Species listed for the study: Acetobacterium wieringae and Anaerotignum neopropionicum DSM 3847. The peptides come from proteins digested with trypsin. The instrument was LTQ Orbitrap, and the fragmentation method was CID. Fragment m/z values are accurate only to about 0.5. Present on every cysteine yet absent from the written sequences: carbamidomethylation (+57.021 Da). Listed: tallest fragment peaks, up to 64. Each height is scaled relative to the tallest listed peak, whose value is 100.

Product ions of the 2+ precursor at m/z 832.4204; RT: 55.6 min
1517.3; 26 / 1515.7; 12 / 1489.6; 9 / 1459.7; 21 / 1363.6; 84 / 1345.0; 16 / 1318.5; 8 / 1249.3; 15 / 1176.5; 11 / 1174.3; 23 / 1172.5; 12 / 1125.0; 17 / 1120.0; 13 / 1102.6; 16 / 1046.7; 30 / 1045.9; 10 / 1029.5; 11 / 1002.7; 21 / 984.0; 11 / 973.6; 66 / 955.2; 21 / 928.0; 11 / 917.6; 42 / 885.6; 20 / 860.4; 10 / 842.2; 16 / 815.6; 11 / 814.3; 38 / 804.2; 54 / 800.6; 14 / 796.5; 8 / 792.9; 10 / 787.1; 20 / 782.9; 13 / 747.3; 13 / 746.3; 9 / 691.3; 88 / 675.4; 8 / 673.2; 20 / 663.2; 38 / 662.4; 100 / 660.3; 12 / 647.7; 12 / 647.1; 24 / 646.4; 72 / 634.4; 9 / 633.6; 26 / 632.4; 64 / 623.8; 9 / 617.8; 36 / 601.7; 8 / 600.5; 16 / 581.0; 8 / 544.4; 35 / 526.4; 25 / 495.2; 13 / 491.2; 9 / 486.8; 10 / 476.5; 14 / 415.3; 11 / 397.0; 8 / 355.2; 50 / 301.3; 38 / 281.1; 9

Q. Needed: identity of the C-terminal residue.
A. K, lysine.

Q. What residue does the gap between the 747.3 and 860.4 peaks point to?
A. Difference 113.1, in line with leucine or isoleucine (L/I) (residue mass 113.1).

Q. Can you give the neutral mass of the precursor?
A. 1662.826 Da, found by subtracting 1.00728 from the m/z and multiplying the difference by 2.

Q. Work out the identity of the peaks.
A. y6 (691.3); b11 (1363.6); b8 (973.6); y7 (804.2); y8 (917.6); y3 (301.3); y5 (544.4); y9 (1046.7); b9-H2O (1102.6); b6 (747.3); y4 (415.3); y9-NH3 (1029.5); b7 (860.4)

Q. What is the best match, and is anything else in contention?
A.
#1 EFDLLELLM[+15.9949]ENPGK 99%

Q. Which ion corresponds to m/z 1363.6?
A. For m/z 1363.6, the assignment is b11: the first 11 residues (EFDLLELLMEN), charge 1+.

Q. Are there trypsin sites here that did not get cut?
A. None were missed.

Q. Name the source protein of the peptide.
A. Stage 0 sporulation protein A homolog (yycF_1, A0A136WES3, Anaerotignum neopropionicum), residues 161 to 174.